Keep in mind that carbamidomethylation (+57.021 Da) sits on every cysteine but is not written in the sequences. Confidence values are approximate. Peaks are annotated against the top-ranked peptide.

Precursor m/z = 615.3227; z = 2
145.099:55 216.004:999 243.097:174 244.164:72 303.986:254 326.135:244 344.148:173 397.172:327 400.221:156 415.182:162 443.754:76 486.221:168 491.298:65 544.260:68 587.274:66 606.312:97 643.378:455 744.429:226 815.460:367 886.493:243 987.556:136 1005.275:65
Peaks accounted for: 244.164 -> y(2) +PK; 643.378 -> y(6); 744.429 -> y(7) +T; 815.460 -> y(8) +A; 886.493 -> y(9) +A; 443.754 -> y(9) 2+; 987.556 -> y(10) +T; 243.097 -> b(2) +[Acetyl]-AE; 344.148 -> b(3) +T; 415.182 -> b(4) +A; 486.221 -> b(5) +A; 587.274 -> b(6) +T; 326.135 -> b(3)-H2O; 397.172 -> b(4)-H2O; 606.312 -> precursor-H2O 2+; 400.221 -> internal-PSSK
Peptide: [Acetyl]-AETAATPSSKPK (0.99)
PTMs: acetylation on the N-terminus
Elemental formula: C52H88N14O20
Calculated monoisotopic mass: 1228.6299 Da
Error: +0.7 ppm
Backbone bonds with an ion: 6 of 11
Measured neutral mass: 1228.631 Da
Order not shown by the fragments: A1-E2, P7-K10, P11-K12

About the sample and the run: The analysed material came from Danio rerio. Sample conditions: material: photoreceptor outer segments (retina); genotype: wild type sibling; time: adult, 5 months; extract: sucrose gradient enriched outer segments. Proteolysis was carried out with trypsin. Fragmentation: HCD; instrument: Q Exactive HF.